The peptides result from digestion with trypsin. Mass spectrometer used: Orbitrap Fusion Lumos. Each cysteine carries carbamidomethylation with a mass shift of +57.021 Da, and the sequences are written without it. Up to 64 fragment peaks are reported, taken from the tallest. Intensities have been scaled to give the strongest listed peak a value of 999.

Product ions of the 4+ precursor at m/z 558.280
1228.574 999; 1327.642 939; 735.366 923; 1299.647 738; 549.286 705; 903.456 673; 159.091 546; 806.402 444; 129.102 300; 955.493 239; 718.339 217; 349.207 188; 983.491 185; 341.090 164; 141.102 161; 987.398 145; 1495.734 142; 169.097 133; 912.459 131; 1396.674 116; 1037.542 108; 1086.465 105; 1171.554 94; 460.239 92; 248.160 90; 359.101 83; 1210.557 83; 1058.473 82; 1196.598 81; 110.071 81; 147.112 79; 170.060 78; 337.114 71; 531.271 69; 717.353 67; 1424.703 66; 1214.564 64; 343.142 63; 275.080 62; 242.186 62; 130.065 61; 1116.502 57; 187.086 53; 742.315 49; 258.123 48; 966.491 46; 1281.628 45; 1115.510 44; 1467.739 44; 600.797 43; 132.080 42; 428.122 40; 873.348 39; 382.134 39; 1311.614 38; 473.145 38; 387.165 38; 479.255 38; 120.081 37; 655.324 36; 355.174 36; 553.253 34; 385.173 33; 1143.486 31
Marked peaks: y1 147.112, y2 248.160, y3 349.207, y5 549.286, y6 735.366, y7 806.402, y8 903.456, b2 242.186, b7 912.459, b8 983.491, b10 1171.554, b11 1228.574, b12 1327.642, b13 1424.703, b14 1495.734, y1-H2O 129.102, y4-H2O 460.239, y5-H2O 531.271, y6-H2O 717.353, y6-NH3 718.339, b11-H2O 1210.557, b12-H2O 2+ 655.324, a8 955.493, a12 1299.647, a14 1467.739, int. PA-CO 141.102, int. PA 169.097, int. AW 258.123, int. PAW 355.174, int. WAE 387.165, H immonium 110.071, F immonium 120.081, W immonium 159.091
ID: LKEEFQHAMGGVPAWAETTK (0.99)
PTMs: none; Bond coverage: 12 of 19; Precursor neutral mass: 2229.091 Da